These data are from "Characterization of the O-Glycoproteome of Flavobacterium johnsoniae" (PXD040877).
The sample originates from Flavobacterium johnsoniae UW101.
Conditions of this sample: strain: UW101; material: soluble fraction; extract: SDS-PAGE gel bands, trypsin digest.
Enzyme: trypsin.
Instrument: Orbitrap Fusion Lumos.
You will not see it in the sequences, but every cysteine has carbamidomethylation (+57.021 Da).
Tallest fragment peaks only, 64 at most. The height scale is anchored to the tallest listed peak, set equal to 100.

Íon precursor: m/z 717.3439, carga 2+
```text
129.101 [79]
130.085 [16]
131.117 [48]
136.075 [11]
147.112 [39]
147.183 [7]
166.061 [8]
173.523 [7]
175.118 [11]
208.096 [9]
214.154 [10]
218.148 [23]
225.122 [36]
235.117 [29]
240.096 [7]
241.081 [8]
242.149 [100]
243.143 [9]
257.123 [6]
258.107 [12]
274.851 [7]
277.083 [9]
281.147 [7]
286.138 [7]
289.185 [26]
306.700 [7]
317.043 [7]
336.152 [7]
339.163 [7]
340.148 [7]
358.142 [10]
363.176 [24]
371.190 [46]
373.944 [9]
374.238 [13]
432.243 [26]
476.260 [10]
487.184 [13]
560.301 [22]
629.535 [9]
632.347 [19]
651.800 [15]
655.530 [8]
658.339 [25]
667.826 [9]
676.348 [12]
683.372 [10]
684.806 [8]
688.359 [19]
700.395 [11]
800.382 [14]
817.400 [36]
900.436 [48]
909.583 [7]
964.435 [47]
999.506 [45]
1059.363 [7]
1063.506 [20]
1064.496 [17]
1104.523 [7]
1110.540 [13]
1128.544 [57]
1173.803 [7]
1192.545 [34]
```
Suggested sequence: LQEVM[Oxidation]EQQE[Methyl]AAK 0.90
Modified residues: oxidation on M5 and methylation on E9 | Elemental formula: C59H100N16O23S | Theoretical neutral mass: 1432.6868 Da | Explained intensity: 64% | Bonds covered: 10 of 11 | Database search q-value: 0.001 | From protein: Membrane protein insertase YidC (yidC, A5FHA5) | Position in protein: 618-629 | Precursor neutral mass: 1432.673 Da
Peaks accounted for: y1 147.112; y2 218.148; y3 289.185; y4 432.243; y5 560.301; y6 688.359; y7 817.400; y8 964.435; y9 1063.506; y10 1192.545; b2 242.149; b3 371.190; y1-H2O 129.101; y1-NH3 130.085; y7-NH3 800.382; y8-CH4SO 900.436; y9-CH4SO 999.506; y10-CH4SO 1128.544; y11-H2O(2+) 651.800; b2-NH3 225.122; a2 214.154; int. QE-H2O 240.096; int. QQ 257.123; int. QE 258.107; int. M[Oxidation]E 277.083; int. E[Methyl]AA 286.138